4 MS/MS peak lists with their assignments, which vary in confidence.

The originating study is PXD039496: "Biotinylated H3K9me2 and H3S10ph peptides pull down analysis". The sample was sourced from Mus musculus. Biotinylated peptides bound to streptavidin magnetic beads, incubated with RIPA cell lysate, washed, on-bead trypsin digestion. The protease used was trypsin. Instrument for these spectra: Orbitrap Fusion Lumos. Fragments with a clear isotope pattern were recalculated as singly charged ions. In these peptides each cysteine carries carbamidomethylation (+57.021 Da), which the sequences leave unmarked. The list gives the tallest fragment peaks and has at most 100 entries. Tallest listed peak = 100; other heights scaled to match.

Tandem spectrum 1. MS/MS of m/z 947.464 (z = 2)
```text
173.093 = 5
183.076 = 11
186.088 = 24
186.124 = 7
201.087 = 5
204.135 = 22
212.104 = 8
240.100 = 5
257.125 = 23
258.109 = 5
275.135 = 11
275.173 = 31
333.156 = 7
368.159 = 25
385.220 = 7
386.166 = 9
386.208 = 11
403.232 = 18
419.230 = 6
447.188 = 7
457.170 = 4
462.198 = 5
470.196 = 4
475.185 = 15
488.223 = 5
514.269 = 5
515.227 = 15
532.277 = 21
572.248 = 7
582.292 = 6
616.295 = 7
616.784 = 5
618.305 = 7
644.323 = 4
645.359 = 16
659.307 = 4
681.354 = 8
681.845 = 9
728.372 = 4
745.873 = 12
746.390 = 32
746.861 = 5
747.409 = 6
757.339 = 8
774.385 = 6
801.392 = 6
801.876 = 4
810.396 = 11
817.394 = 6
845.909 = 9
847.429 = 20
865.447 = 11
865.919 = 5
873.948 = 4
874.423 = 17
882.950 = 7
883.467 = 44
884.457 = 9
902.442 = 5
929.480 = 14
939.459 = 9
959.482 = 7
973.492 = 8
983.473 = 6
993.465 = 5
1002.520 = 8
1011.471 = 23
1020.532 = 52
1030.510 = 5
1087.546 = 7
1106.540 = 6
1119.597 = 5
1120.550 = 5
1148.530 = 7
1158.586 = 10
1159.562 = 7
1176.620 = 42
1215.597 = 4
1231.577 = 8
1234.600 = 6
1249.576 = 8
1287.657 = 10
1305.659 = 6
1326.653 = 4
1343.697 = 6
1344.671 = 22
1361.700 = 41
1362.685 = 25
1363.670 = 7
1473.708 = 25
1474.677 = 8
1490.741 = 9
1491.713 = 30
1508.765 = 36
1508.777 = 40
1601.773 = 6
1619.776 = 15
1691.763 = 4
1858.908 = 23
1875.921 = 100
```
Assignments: 186.124 = y2-H2O, 204.135 = y2, 275.173 = y3, 419.230 = y5, 644.323 = b11²⁺, 939.459 = b8-NH3, 1087.546 = b9, 1106.540 = y12, 1234.600 = y13, 1287.657 = b11, 1326.653 = b12-H2O, 1344.671 = b12, 1473.708 = b13
Putative peptide: TERRDQAVMISGESGAGK picked at isotope +2 (confidence 0.40)
Precursor neutral mass: 1892.913 Da (M+2 peak)

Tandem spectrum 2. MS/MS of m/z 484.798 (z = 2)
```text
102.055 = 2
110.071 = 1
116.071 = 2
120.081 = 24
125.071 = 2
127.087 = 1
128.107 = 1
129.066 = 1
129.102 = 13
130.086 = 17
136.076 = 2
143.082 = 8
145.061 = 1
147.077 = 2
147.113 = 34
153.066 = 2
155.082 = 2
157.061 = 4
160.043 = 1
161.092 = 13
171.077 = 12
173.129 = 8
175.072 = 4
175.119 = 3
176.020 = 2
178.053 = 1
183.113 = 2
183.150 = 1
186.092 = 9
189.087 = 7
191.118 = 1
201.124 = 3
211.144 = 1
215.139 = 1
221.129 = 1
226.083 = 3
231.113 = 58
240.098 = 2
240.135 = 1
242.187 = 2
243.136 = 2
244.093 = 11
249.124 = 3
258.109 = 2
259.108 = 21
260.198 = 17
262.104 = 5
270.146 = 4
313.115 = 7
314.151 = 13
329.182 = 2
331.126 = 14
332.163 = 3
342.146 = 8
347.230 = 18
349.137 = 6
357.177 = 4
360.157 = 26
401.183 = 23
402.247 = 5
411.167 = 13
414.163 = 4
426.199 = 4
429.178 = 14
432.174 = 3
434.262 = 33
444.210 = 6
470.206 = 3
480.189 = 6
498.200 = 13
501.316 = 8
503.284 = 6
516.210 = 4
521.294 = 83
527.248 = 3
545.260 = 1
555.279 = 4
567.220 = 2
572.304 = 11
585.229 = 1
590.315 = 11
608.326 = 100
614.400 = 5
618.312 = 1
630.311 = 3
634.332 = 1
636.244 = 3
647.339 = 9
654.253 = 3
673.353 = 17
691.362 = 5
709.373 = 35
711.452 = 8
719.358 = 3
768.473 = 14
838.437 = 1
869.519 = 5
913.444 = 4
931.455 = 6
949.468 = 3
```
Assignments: 173.129 = a2, 175.119 = y1, 183.113 = b2-H2O, 201.124 = b2, 240.135 = b3-H2O, 402.247 = y3, 501.316 = y4, 614.400 = y5, 711.452 = y6, 768.473 = y7, 869.519 = y8
Putative peptide: VTGPLVINR (confidence 0.90)
Theoretical neutral mass: 967.5815 Da | Cleavages seen: 7 of 8 | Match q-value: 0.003 | Precursor neutral mass: 967.581 Da

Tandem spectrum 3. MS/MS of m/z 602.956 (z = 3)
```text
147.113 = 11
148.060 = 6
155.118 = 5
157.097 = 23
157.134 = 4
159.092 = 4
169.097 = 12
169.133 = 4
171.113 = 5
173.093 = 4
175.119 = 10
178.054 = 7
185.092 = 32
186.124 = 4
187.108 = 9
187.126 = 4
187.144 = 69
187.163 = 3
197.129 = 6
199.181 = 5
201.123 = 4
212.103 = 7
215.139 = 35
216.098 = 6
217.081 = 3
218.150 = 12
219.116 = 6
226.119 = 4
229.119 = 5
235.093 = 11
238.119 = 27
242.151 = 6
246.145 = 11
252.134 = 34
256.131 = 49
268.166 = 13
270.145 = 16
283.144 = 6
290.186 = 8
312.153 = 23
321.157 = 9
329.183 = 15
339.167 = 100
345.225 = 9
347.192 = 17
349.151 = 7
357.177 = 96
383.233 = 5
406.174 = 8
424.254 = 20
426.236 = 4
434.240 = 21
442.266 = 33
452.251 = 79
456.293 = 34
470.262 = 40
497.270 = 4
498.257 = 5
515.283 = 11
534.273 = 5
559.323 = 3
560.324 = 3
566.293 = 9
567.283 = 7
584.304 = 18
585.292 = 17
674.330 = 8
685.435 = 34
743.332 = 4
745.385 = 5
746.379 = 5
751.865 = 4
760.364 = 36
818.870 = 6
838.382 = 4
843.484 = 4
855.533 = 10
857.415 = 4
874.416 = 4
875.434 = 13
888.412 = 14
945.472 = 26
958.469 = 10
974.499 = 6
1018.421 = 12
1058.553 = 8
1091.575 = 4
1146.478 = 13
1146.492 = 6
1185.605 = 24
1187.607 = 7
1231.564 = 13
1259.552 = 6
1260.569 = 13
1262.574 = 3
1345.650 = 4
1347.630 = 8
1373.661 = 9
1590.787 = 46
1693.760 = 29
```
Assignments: 147.113 = y1, 171.113 = b2, 329.183 = b4, 534.273 = y4, 585.292 = y10-H2O²⁺, 674.330 = y11²⁺, 743.332 = y6-NH3, 760.364 = y6, 818.870 = y14²⁺, 838.382 = y15-H2O²⁺, 945.472 = y8, 1058.553 = y9, 1187.607 = y10, 1347.630 = y11, 1693.760 = y15
Putative peptide: IGGTMCEIGKPEMQQK (confidence 0.90)
Theoretical neutral mass: 1805.8474 Da | Cleavages seen: 10 of 15 | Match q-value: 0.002 | Precursor neutral mass: 1805.846 Da

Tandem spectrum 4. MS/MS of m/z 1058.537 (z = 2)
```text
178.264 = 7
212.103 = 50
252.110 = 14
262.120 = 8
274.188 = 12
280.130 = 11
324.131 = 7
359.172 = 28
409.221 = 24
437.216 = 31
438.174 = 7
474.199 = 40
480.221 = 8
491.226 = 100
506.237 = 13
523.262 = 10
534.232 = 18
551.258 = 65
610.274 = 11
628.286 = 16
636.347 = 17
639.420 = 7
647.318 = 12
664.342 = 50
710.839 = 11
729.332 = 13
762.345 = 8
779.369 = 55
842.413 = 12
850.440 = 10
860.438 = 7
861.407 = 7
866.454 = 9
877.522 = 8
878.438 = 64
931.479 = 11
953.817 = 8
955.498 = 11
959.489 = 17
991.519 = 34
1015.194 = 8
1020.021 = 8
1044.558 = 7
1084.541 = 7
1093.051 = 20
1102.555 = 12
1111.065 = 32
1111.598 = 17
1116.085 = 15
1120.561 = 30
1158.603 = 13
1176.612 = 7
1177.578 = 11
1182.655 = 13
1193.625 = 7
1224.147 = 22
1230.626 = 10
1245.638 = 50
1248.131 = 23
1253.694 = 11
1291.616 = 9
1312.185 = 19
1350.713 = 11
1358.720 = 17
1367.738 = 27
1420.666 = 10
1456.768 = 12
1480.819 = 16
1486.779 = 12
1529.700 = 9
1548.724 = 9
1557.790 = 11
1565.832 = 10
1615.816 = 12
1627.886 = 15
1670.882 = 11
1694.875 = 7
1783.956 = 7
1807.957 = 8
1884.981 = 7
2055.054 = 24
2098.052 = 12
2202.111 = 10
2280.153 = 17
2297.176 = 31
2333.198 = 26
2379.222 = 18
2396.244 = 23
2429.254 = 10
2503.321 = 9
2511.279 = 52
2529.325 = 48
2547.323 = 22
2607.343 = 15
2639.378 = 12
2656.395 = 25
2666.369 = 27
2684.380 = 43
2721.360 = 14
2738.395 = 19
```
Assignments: 274.188 = y2, 931.479 = y8, 1044.558 = y9, 1158.603 = y10, 1245.638 = y11, 1358.720 = y12, 1486.779 = y13, 1615.816 = y14
Putative peptide: QMIQEQISNLEAQITDVR (confidence 0.80)
Precursor neutral mass: 2115.059 Da